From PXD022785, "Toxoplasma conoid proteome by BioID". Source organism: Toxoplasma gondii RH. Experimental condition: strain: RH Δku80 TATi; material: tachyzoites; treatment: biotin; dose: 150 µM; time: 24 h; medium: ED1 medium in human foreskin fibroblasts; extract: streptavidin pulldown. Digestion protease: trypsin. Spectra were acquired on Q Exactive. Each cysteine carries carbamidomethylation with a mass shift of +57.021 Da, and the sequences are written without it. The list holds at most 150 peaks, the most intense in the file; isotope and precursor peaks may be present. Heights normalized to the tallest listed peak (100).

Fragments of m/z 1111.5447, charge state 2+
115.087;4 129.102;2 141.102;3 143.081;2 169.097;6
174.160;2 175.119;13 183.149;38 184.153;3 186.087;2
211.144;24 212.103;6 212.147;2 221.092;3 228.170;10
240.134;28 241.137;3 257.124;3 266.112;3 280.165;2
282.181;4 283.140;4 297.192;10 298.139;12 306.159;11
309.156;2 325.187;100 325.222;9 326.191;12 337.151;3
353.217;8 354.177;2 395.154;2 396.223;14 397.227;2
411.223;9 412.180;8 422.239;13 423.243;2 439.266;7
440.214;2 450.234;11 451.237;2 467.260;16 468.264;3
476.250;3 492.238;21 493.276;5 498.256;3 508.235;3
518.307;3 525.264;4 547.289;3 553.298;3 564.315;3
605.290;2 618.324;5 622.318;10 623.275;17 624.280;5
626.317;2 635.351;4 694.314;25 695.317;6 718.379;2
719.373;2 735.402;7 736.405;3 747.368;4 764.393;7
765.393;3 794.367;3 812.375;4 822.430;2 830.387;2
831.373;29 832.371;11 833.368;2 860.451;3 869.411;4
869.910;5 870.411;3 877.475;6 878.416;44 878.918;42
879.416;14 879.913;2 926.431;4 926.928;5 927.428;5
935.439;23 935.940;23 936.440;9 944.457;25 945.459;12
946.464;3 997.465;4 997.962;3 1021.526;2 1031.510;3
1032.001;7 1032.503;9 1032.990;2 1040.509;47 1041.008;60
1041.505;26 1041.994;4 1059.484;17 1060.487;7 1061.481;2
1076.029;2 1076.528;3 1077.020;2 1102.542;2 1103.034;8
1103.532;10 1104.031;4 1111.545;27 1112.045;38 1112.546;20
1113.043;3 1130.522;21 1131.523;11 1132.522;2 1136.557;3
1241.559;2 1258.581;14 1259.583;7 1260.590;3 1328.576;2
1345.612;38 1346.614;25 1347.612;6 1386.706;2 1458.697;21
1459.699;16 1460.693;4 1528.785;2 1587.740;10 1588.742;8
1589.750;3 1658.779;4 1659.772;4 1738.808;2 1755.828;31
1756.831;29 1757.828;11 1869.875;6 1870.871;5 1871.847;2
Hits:
1. AAPINPAELSQADIHAMWMR, 0.99
Calculated monoisotopic mass: 2221.0772 Da
Mass error: -1.1 ppm
Share of listed intensity explained: 92%
Backbone bonds with an ion: 19 of 19
Protein match: Alveolin domain containing intermediate filament IMC1 (BN1205_024030, A0A0F7V263)
Peak labels:
325.187,PIN internal
1041.008,y_18^2+ 13C
1040.509,y_18^2+
878.416,y_15^2+
878.918,y_15^2+ 13C
1345.612,y_11
183.149,PI-CO internal
1112.045,parent^2+ 13C
1755.828,y_15
1756.831,y_15 13C
831.373,y_6
240.134,b_3
1111.545,parent^2+
1041.505,y_18^2+ 13C2
944.457,y_7
1346.614,y_11 13C
694.314,y_5
211.144,PI internal
935.940,y_16^2+ 13C
935.439,y_16^2+
492.238,y_3
1458.697,y_12
1130.522,y_9
1112.546,parent^2+ 13C2
623.275,y_4
1059.484,y_8
467.260,b_5
1459.699,y_12 13C
1258.581,y_10
879.416,y_15^2+ 13C2
396.223,APIN internal
175.119,y_1
422.239,PINP internal
326.191,PIN internal 13C
298.139,PAE internal
945.459,y_7 13C
832.371,y_6 13C
306.159,y_2
1757.828,y_15 13C2
1131.523,y_9 13C
450.234,b_5-NH3
622.318,PINPAE internal
1103.532,parent-NH3^2+ 13C
1587.740,y_13
1032.503,y_18-NH3^2+ 13C
325.222,a_4
411.223,PAEL internal
936.440,y_16^2+ 13C2
353.217,b_4
1588.742,y_13 13C
412.180,NPAE internal
1103.034,parent-NH3^2+
1060.487,y_8 13C
1032.001,y_18-NH3^2+
1259.583,y_10 13C
439.266,a_5
764.393,b_8
169.097,AP internal
1347.612,y_11 13C2
212.103,NP internal
1869.875,y_16
695.317,y_5 13C
877.475,b_9
1870.871,y_16 13C
624.280,y_4 13C
869.910,y_15-NH3^2+
926.928,y_16-NH3^2+
493.276,PINPA internal
618.324,b_7-NH3
927.428,y_16-NH3^2+ 13C
283.140,NPA internal
282.181,API internal
747.368,b_8-NH3
869.411,y_15-H2O^2+
1658.779,y_14
1460.693,y_12 13C2
926.431,y_16-H2O^2+
1659.772,y_14 13C
1104.031,parent-NH3^2+ 13C2
115.087,a_2
635.351,b_7
1113.043,parent^2+ 13C3
547.289,b_6-NH3
794.367,y_13^2+
1076.528,y_19^2+ 13C
564.315,b_6
860.451,b_9-NH3
184.153,PI-CO internal 13C
468.264,b_5 13C
765.393,b_8 13C
1589.750,y_13 13C2
870.411,y_15-NH3^2+ 13C
498.256,PAELS internal
241.137,b_3 13C
946.464,y_7 13C2
1031.510,y_18-H2O^2+
1260.590,y_10 13C2
141.102,AP-CO internal
1076.029,y_19^2+
423.243,PINP internal 13C
451.237,b_5-NH3 13C
833.368,y_6 13C2
397.227,APIN internal 13C
1738.808,y_15-NH3
626.317,PAELSQ internal
1528.785,b_15
212.147,PI internal 13C
879.913,y_15^2+ 13C3
1132.522,y_9 13C2
143.081,b_2
1328.576,y_11-NH3
1102.542,parent-H2O^2+
1077.020,y_19^2+ 13C2
1241.559,y_10-NH3